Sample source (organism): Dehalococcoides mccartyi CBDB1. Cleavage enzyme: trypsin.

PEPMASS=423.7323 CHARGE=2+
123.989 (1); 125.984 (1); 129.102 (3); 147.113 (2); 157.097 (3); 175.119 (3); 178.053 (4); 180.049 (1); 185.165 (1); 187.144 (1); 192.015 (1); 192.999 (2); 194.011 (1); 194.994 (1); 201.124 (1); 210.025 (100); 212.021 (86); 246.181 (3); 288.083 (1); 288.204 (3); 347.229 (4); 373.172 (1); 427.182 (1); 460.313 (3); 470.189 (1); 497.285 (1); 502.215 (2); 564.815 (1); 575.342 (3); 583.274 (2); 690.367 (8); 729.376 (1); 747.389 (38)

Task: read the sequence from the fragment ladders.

Neutral precursor mass: 845.450 Da, from m/z 423.7323 at charge 2+.

Reading the y ions from the C-terminus, with water plus a proton (19.018) as the start:
y1 147.113: +128.095 = K
y2 246.181: +99.068 = V
y3 347.229: +101.048 = T
y4 460.313: +113.084 = L/I
y5 575.342: +115.029 = D
y6 690.367: +115.025 = D
y7 747.389: +57.022 = G
Final y -> MH+: 99.07 = V

The matched peptide is VGDDITVK, calculated mass 845.449 Da. Telling L from I takes more than these masses.

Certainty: 99%
Explained peaks: y1 +K (147.11), y2 +V (246.18), y3 +T (347.23), y4 +I (460.31), y5 +D (575.34), y6 +D (690.37), y7 +G (747.39), b2 +VG (157.10), y7-H2O (729.38), b6-H2O (583.27), a2 (129.10), int GDD (288.08)